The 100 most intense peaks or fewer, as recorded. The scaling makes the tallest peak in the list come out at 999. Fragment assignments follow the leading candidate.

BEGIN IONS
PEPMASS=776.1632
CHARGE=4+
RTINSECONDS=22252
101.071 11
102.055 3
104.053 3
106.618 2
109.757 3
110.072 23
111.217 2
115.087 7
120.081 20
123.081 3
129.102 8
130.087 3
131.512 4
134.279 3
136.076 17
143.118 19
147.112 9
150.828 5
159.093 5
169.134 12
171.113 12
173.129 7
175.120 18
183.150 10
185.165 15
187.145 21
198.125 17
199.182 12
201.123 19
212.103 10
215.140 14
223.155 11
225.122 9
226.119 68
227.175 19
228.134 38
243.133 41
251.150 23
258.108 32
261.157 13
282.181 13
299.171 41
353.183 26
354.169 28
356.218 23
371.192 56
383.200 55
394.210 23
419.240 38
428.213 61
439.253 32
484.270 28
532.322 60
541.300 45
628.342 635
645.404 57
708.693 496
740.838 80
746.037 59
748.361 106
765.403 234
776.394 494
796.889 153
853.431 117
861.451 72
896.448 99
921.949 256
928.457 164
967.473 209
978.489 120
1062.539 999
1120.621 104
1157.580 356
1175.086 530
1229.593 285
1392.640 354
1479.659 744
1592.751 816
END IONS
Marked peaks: 175.120 = y1, 628.342 = y5, 765.403 = y6, 383.200 = y6²⁺, 896.448 = y7, 967.473 = y8, 1229.593 = y10, 1392.640 = y11, 1479.659 = y12, 1592.751 = y13, 796.889 = y13²⁺, 853.431 = y14²⁺, 921.949 = y15²⁺, 978.489 = y16²⁺, 1062.539 = y18²⁺, 708.693 = y18³⁺, 1175.086 = y20²⁺, 171.113 = b2, 299.171 = b3, 428.213 = b4, 541.300 = b5, 748.361 = y6-NH3, 143.118 = a2, 173.129 = int LS-CO, 198.125 = int PQ-CO, 199.182 = int LL-CO, 201.123 = int LS, 215.140 = int EL-CO, 223.155 = int LH-CO, 225.122 = int EL-H2O, 226.119 = int PQ, 227.175 = int LL, 228.134 = int NL, 243.133 = int EL, 251.150 = int LH, 258.108 = int QE, 282.181 = int PAL, 353.183 = int IQE-H2O, 356.218 = int ELL, 371.192 = int IQE, 394.210 = int PQPA, 419.240 = int PALH, 532.322 = int PALHL, 101.071 = immonium Q, 102.055 = immonium E, 104.053 = immonium M, 110.072 = immonium H, 120.081 = immonium F, 136.076 = immonium Y
Top hit: GIQELLVPQPALHLLSYFDAMHPENLR (99%)
Chemical formula: C142H221N37O39S
Monoisotopic mass: 3100.6168 Da
Share of listed intensity explained: 81%
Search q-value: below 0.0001
Neutral mass: 3100.624 Da

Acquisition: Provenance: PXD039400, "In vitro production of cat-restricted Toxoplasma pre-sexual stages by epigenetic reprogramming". Species in the dataset: Homo sapiens and Toxoplasma gondii RH. Infected human fibroblasts were lysed in cell lysis buffer. Proteins were stacked on a NuPAGE gel and digested in-gel with trypsin. NanoLC-MS/MS used a 200 cm µPAC column, a 360-min gradient and a Q Exactive HF. Digested with trypsin. Instrument = Q Exactive HF.